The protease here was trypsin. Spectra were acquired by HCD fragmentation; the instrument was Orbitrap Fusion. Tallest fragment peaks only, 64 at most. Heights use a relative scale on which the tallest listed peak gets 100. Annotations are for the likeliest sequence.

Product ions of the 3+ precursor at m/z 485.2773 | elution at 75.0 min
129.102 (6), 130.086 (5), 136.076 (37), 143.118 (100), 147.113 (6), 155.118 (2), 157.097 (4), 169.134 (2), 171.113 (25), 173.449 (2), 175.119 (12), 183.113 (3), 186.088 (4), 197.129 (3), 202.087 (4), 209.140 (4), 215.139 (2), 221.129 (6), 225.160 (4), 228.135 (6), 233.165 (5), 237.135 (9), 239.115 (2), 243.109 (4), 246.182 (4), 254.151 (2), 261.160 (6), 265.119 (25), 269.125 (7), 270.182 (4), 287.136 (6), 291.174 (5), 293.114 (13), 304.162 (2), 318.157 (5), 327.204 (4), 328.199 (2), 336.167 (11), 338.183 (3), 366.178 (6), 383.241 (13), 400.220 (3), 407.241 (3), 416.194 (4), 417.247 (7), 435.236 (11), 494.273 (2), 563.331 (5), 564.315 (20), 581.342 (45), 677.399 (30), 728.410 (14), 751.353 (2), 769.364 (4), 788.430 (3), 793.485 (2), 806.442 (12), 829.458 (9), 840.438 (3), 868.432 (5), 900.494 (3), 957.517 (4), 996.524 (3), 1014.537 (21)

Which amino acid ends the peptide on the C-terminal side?
It is lysine (K).

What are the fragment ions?
129.102 = y1-H2O, 130.086 = y1-NH3, 143.118 = a2, 147.113 = y1, 157.097 = VG internal, 171.113 = b2, 186.088 = GGA internal, 209.140 = HV-CO internal, 228.135 = GIG internal, 237.135 = HV internal, 239.115 = TH internal, 246.182 = y2, 270.182 = b3, 287.136 = GGAT internal, 291.174 = y5^2, 318.157 = PTH-H2O internal, 327.204 = b4, 336.167 = PTH internal, 338.183 = THV internal, 383.241 = y3, 435.236 = PTHV internal, 563.331 = y5-H2O, 564.315 = y11^2, 581.342 = y5, 728.410 = y6, 829.458 = y7, 900.494 = y8, 957.517 = y9, 996.524 = y10-H2O, 1014.537 = y10

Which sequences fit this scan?
  GIVGIGGATFPTHVK (near certain)

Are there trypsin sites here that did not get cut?
Count: 0.

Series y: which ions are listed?
y1, y2, y3, y5, y6, y7, y8, y9, y10 and y11.

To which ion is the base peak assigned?
Ion: a2. m/z: 143.118. Corresponds to the first 2 residues (GI), charge 1+, minus CO.